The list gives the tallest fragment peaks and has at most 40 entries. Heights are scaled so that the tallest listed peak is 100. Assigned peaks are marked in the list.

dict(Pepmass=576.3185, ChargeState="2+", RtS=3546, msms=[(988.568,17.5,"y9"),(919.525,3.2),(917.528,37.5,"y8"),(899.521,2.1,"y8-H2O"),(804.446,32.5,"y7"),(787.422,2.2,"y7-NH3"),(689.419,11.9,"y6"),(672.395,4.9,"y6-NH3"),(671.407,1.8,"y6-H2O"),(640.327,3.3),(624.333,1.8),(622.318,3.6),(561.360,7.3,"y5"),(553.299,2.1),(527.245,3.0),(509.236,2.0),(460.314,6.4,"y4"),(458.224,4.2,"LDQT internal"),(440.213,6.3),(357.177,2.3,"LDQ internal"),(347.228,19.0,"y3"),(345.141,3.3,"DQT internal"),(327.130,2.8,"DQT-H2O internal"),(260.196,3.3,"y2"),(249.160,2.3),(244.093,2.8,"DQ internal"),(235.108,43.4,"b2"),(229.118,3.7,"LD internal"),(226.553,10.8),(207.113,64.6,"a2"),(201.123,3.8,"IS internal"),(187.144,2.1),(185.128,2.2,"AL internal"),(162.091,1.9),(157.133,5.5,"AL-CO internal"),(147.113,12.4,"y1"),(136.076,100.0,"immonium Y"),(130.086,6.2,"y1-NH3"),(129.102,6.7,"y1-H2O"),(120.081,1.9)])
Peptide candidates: {"YALDQTISIK": "99%"}
Mods: none; Elemental formula: C52H86N12O17; Monoisotopic mass: 1150.6234 Da; Precursor error: -0.8 ppm; Share of listed intensity explained: 90%; Backbone bonds with an ion: 9 of 9; Species: Fervidobacterium pennivorans

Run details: The sample originates from Fervidobacterium pennivorans DSM 9078. Protein digestion was performed with trypsin. Instrument: Orbitrap Exploris 480.